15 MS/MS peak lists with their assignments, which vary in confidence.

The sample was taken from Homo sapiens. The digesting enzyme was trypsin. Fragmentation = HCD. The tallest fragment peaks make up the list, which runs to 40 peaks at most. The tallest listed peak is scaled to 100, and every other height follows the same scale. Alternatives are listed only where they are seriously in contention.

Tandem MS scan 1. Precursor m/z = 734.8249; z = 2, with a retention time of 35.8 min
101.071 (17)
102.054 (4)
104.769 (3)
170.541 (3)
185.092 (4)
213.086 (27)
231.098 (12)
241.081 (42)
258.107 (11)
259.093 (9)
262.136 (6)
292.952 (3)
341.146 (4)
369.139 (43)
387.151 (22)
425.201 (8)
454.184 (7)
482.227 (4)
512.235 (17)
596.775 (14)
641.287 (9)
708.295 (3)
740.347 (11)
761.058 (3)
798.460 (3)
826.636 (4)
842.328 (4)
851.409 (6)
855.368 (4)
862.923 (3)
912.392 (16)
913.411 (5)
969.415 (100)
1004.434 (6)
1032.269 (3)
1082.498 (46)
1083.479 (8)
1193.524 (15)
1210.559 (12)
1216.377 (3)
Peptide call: (ac)-SEQLGGDVESYDK (confidence 99%)
Chemical formula: C61H93N15O27 | Theoretical neutral mass: 1467.6365 Da
Identified fragments:
101.071  immonium Q
102.054  a1
231.098  a2
241.081  b2-H2O
258.107  EQ internal
259.093  b2
262.136  y2
369.139  b3-H2O
387.151  b3
425.201  y3
482.227  b4-H2O
512.235  y4
596.775  y11-H2O^2
740.347  y6
855.368  y7
912.392  y8
969.415  y9
1082.498  y10
1193.524  y11-NH3
1210.559  y11

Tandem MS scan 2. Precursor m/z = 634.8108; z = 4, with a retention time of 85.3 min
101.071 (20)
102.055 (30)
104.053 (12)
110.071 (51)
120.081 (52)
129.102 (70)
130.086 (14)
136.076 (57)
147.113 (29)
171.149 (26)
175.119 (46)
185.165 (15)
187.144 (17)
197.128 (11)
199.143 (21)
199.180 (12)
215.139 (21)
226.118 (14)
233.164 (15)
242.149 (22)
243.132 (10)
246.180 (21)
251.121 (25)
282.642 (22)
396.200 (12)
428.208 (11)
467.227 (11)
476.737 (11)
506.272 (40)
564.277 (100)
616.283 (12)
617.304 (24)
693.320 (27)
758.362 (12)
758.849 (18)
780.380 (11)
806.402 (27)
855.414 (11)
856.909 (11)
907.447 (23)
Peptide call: KMQQENM(ox)KPQEQLTLEPYER (confidence 55%); KM(ox)QQENMKPQEQLTLEPYER (confidence 35%)
Identified fragments (top candidate):
101.071  immonium Q
102.055  immonium E
104.053  immonium M
136.076  immonium Y
175.119  y1
282.642  y4^2
467.227  y3
564.277  y4
693.320  y5
758.849  b12^2
806.402  y6
856.909  b14-H2O^2
907.447  y7

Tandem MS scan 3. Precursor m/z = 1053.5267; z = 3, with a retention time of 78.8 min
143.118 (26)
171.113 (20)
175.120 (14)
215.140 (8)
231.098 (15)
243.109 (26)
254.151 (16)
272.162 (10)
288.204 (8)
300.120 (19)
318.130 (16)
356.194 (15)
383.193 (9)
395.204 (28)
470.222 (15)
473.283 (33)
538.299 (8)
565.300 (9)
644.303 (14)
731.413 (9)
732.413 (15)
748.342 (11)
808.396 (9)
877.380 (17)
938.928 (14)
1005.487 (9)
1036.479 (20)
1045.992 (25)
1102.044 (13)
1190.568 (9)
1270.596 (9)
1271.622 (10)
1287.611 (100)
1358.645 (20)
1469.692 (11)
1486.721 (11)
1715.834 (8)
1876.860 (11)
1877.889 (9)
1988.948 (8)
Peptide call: AVTESINQLITLC(cam)TQQAPGQKEC(cam)DNALR (confidence 99%)
Chemical formula: C130H220N40O47S2 | Theoretical neutral mass: 3157.5496 Da
Identified fragments:
143.118  a2
171.113  b2
175.120  y1
215.140  IT internal
231.098  TE internal
243.109  NQ internal
254.151  b3-H2O
272.162  b3
288.204  y2
300.120  TES-H2O internal
318.130  TES internal
356.194  INQ internal
383.193  b4-H2O
470.222  b5-H2O
473.283  y4
644.303  y11^2
748.342  y6
877.380  y7
1005.487  y8
1036.479  y18-H2O^2
1102.044  y19^2
1190.568  y10
1270.596  y11-NH3
1287.611  y11
1358.645  y12
1469.692  y13-NH3
1486.721  y13
1715.834  y15
1988.948  y17

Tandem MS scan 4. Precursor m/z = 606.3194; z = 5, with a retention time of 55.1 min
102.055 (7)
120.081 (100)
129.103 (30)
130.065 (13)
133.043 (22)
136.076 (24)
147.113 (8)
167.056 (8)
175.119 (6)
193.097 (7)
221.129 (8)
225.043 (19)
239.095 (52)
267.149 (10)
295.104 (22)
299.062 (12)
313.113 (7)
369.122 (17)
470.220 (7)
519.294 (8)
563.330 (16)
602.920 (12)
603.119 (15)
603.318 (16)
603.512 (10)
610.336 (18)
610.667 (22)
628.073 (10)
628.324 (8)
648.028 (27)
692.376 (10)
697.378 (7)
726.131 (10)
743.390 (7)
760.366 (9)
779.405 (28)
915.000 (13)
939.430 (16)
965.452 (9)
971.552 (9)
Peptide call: KFKDPNAPKRPPSAFFLFC(cam)SEYRPK (confidence 90%)
Chemical formula: C142H211N37O35S | Theoretical neutral mass: 3026.5589 Da
Identified fragments:
102.055  immonium E
120.081  immonium F
129.103  y1-H2O
133.043  immonium C(cam)
136.076  immonium Y
147.113  y1
470.220  y7^2
519.294  b4
563.330  y4
602.920  prec-NH3^5
603.119  prec-NH3^5 13C
603.318  prec-NH3^5 13C2
610.336  b16^3
610.667  b16^3 13C
648.028  b17^3
692.376  y5
779.405  y6
915.000  b16^2
939.430  y7
971.552  b17^2

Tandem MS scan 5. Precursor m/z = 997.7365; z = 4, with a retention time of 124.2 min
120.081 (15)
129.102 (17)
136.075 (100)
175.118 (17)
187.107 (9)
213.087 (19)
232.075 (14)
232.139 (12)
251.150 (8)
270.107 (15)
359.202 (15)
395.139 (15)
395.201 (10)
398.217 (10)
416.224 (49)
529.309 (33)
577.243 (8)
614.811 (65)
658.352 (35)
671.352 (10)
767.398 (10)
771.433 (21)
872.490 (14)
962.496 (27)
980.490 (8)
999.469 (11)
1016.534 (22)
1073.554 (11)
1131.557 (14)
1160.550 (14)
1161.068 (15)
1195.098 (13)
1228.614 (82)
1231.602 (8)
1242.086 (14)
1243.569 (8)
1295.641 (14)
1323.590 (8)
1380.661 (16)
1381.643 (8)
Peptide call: AC(cam)YLSINPQKDETLETEKAQYYLPDGSTIEIGPSR via the M+1 peak (confidence 60%); AC(cam)YLSIN(deam)PQKDETLETEKAQYYLPDGSTIEIGPSR (confidence 10%); AC(cam)YLSINPQ(deam)KDETLETEKAQYYLPDGSTIEIGPSR (confidence 10%); AC(cam)YLSINPQKDETLETEKAQ(deam)YYLPDGSTIEIGPSR (confidence 10%)
Identified fragments (top candidate):
136.075  immonium Y
175.118  y1
213.087  PD internal
232.075  b2
270.107  PDG internal
359.202  y3
395.139  b3
398.217  y4-H2O
416.224  y4
529.309  y5
577.243  b5-H2O
614.811  y12^2
658.352  y6
671.352  y13^2
771.433  y7
872.490  y8
1016.534  y10
1131.557  y11
1160.550  b20^2
1228.614  y12
1242.086  b21^2

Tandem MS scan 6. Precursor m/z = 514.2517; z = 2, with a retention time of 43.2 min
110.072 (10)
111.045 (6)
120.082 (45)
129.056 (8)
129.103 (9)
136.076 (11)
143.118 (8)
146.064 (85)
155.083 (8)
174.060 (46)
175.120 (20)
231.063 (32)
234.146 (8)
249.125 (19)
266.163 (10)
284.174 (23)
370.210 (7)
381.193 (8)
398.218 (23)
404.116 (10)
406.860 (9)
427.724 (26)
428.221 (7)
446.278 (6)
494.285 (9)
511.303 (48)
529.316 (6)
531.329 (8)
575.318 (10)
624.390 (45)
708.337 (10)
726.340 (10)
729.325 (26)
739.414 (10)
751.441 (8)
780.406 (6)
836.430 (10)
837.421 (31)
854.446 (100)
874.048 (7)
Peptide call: (carb)-MNDILNHK (confidence 90%)
Chemical formula: C42H70N14O14S | Theoretical neutral mass: 1026.4917 Da
Identified fragments:
110.072  immonium H
129.103  y1-H2O
266.163  y2-H2O
284.174  y2
370.210  y6^2
381.193  y3-NH3
398.218  y3
511.303  y4
624.390  y5
739.414  y6
836.430  y7-NH3

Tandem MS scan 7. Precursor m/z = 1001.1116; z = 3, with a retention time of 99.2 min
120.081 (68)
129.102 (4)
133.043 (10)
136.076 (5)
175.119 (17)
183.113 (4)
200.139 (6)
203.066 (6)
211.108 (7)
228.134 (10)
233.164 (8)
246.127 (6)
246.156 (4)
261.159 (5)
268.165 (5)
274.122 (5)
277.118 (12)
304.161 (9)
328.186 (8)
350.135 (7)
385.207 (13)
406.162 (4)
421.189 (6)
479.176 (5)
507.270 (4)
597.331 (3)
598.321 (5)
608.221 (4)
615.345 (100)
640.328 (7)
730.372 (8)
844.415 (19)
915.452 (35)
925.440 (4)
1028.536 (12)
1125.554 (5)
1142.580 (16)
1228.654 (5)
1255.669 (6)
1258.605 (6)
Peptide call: SDFEEN(deam)GSMDNVC(cam)LFLNLANDPTIER (confidence 80%); SDFEENGSMDN(deam)VC(cam)LFLNLANDPTIER (confidence 20%)
Identified fragments (top candidate):
120.081  immonium F
133.043  immonium C(cam)
175.119  y1
200.139  LN-CO internal
203.066  b2
228.134  LN internal
233.164  LF-CO internal
246.127  C(cam)L-CO internal
261.159  LF internal
274.122  C(cam)L internal
277.118  FE internal
304.161  y2
350.135  b3
406.162  FEE internal
421.189  C(cam)LF internal
479.176  b4
597.331  y5-H2O
598.321  y5-NH3
608.221  b5
615.345  y5
730.372  y6
844.415  y7
915.452  y8
1028.536  y9
1125.554  y10-NH3
1142.580  y10
1255.669  y11

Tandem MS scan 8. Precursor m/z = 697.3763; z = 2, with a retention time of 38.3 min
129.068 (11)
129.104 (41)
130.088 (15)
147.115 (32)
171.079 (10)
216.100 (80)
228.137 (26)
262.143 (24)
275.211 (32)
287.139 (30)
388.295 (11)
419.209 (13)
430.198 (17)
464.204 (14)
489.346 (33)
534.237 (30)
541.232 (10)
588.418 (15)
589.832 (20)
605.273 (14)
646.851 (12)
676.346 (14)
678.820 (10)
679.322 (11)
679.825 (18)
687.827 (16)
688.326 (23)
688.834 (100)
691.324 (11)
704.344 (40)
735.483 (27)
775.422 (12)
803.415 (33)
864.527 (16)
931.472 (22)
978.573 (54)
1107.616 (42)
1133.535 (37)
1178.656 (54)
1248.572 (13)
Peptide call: TNAENEFVTIKK (confidence 90%)
Chemical formula: C61H100N16O21 | Theoretical neutral mass: 1392.7249 Da
Identified fragments:
129.104  y1-H2O
130.088  y1-NH3
147.115  y1
216.100  b2
275.211  y2
287.139  b3
388.295  y3
489.346  y4
588.418  y5
589.832  y10^2
646.851  y11^2
735.483  y6
864.527  y7
978.573  y8
1107.616  y9
1178.656  y10

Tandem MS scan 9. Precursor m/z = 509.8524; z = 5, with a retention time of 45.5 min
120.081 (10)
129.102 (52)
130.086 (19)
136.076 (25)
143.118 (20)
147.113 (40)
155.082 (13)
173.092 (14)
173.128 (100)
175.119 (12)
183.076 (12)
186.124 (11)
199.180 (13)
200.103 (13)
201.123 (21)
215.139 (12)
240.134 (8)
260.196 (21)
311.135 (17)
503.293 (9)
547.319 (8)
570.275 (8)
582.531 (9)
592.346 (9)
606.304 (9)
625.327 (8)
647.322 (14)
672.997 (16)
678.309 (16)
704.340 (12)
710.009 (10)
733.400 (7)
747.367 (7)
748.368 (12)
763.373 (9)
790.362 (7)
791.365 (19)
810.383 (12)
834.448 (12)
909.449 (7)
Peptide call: SLEAQAEKYSQKEDKYEEEIK (confidence 90%)
Chemical formula: C110H173N27O42 | Theoretical neutral mass: 2544.2231 Da
Identified fragments:
129.102  y1-H2O
130.086  y1-NH3
136.076  immonium Y
147.113  y1
173.128  a2
200.103  AQ internal
201.123  b2
260.196  y2
606.304  y14^3
647.322  y5
672.997  y16^3
763.373  y12^2
810.383  y6

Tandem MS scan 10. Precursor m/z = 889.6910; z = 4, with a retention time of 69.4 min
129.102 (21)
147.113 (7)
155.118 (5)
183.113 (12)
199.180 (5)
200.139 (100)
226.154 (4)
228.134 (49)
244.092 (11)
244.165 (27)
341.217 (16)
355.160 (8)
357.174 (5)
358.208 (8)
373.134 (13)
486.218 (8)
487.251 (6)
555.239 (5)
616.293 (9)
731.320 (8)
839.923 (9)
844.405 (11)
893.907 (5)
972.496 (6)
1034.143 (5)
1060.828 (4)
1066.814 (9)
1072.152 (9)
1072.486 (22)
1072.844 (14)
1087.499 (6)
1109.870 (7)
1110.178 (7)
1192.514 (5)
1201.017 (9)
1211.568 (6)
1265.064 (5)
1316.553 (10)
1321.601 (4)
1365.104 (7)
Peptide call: NLINEELSLKDELEKNENLNDDKLDEENPK via the M+1 peak (confidence 90%)
Chemical formula: C149H244N40O60 | Theoretical neutral mass: 3553.7271 Da
Identified fragments:
129.102  y1-H2O
147.113  y1
200.139  a2
226.154  y2-H2O
228.134  b2
244.092  NE internal
244.165  y2
341.217  b3
357.174  INE internal
358.208  y3
373.134  NEE internal
486.218  INEE internal
487.251  y4
616.293  y5
731.320  y6
844.405  y7
893.907  y15^2
972.496  y8
1109.870  y28^3

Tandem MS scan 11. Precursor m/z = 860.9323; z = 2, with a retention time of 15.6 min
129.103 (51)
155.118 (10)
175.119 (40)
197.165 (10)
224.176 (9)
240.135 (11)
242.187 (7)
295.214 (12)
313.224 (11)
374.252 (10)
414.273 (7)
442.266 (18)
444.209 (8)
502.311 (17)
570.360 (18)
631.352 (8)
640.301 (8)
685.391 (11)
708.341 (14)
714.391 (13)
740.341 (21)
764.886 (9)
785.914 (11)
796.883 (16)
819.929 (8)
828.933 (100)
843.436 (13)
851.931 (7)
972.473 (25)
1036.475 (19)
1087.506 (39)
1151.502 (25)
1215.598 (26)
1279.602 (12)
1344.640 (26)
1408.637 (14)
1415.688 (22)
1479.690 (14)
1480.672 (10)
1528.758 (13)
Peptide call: KLAEKDEEM(ox)EQAKR (confidence 99%)
Chemical formula: C70H121N21O27S | Theoretical neutral mass: 1719.8461 Da
Identified fragments:
175.119  y1
224.176  b2-H2O
242.187  b2
295.214  b3-H2O
313.224  b3
374.252  y3
414.273  a4
442.266  b4
444.209  AEKD internal
502.311  y4
570.360  b5
631.352  y5
640.301  y10^2
685.391  b6
708.341  y12-CH4SO^2
714.391  y6-CH4SO
740.341  y12^2
764.886  y13-CH4SO^2
796.883  y13^2
828.933  prec-CH4SO^2
843.436  y7-CH4SO
851.931  prec-H2O^2
972.473  y8-CH4SO
1036.475  y8
1087.506  y9-CH4SO
1151.502  y9
1215.598  y10-CH4SO
1279.602  y10
1344.640  y11-CH4SO
1408.637  y11
1415.688  y12-CH4SO
1479.690  y12
1528.758  y13-CH4SO

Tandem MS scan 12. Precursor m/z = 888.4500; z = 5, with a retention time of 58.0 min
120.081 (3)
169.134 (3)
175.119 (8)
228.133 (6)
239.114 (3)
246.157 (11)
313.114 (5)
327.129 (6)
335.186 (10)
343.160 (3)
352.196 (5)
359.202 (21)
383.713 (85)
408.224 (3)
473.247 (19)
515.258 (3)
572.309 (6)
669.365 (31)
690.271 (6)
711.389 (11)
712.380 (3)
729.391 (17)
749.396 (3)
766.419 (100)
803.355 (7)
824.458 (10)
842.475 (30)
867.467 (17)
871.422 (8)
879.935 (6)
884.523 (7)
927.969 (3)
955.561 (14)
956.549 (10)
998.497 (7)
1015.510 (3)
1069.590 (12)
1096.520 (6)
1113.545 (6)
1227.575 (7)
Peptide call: THLYTLILNPDNSFEILVDQSVVNSGN(deam)LLNDMTPPVNPSR (confidence 25%); THLYTLILNPDNSFEILVDQSVVN(deam)SGNLLNDMTPPVNPSR (confidence 25%); THLYTLILNPDNSFEILVDQSVVNSGNLLNDMTPPVNPSR via the M+1 peak (confidence 15%); THLYTLILNPDNSFEILVDQ(deam)SVVNSGNLLNDMTPPVNPSR (confidence 15%)
Identified fragments (top candidate):
120.081  immonium F
175.119  y1
228.133  LN internal
239.114  b2
327.129  NPD internal
335.186  y6^2
343.160  VDQ internal
352.196  b3
359.202  y3
383.713  y7^2
408.224  PPVN internal
473.247  y4
515.258  b4
572.309  y5
669.365  y6
690.271  PDNSFE internal
729.391  b6
749.396  y7-NH3
766.419  y7
824.458  b7-H2O
842.475  b7
867.467  y8
871.422  b15-NH3^2
879.935  b15^2
927.969  b16-NH3^2
955.561  b8
998.497  y9
1227.575  y11

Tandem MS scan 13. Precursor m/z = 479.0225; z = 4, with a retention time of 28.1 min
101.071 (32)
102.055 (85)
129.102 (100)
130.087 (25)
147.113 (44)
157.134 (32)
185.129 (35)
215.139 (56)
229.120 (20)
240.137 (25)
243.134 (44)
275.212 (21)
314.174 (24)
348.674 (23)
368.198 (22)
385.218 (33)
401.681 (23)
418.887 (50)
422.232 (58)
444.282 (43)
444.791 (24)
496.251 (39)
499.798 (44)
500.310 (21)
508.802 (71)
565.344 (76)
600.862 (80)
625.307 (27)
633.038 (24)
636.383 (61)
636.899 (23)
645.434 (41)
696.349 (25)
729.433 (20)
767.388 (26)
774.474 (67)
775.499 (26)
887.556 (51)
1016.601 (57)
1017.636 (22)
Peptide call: QKQQEAALELEELKKK (confidence 99%)
Chemical formula: C83H145N23O28 | Theoretical neutral mass: 1912.0629 Da
Identified fragments:
101.071  a1
102.055  immonium E
129.102  y1-H2O
130.087  y1-NH3
147.113  y1
157.134  AL-CO internal
185.129  AL internal
215.139  LE-CO internal
240.137  b2-NH3
243.134  LE internal
275.212  y2
348.674  b6-NH3^2
368.198  b3-NH3
385.218  b3
444.282  y7^2
496.251  b4-NH3
499.798  y8-H2O^2
508.802  y8^2
565.344  y9^2
600.862  y10^2
636.383  y11^2
645.434  y5
774.474  y6
887.556  y7
1016.601  y8

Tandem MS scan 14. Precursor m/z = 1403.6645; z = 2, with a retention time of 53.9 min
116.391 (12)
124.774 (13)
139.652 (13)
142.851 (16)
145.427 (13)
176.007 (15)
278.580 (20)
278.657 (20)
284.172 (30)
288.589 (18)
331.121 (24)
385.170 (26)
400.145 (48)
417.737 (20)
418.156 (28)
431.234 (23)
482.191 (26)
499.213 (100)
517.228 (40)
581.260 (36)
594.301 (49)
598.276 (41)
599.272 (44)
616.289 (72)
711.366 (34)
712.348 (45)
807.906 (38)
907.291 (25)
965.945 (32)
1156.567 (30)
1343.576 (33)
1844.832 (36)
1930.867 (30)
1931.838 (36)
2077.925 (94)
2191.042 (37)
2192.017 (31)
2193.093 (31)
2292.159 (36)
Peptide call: NTDSVVIFSGEGSDELTQGYIYFHK (confidence 90%)
Chemical formula: C126H184N30O43 | Theoretical neutral mass: 2805.3134 Da
Identified fragments:
284.172  y2
331.121  b3
400.145  b4-H2O
418.156  b4
431.234  y3
499.213  b5-H2O
517.228  b5
594.301  y4
598.276  b6-H2O
599.272  b6-NH3
616.289  b6
711.366  b7-H2O
712.348  b7-NH3
965.945  y17^2
1156.567  y9
1930.867  y17
2077.925  y18
2191.042  y19

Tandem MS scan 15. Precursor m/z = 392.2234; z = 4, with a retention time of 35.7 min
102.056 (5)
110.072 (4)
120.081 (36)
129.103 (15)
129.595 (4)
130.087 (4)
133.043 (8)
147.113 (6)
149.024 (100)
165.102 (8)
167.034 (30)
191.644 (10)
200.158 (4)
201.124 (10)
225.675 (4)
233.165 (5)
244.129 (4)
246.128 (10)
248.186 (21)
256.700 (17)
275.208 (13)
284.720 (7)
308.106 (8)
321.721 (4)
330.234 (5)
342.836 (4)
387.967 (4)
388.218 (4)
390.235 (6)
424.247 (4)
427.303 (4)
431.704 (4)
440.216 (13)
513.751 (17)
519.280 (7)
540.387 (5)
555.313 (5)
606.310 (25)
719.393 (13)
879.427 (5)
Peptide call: KKAVLFC(cam)LSEDKK (confidence 99%)
Chemical formula: C70H120N18O20S | Theoretical neutral mass: 1564.8647 Da
Identified fragments:
102.056  immonium E
120.081  immonium F
129.103  b2^2
129.595  y2-NH3^2
130.087  y1-NH3
133.043  immonium C(cam)
147.113  y1
201.124  LS internal
244.129  DK internal
275.208  y2
308.106  FC(cam) internal
342.836  y8^3
387.967  prec-NH3^4
388.218  prec-NH3^4 13C
390.235  y3
424.247  b7^2
427.303  b4
431.704  y7-NH3^2
440.216  y7^2
513.751  y8^2
519.280  y4
540.387  b5
606.310  y5
719.393  y6
879.427  y7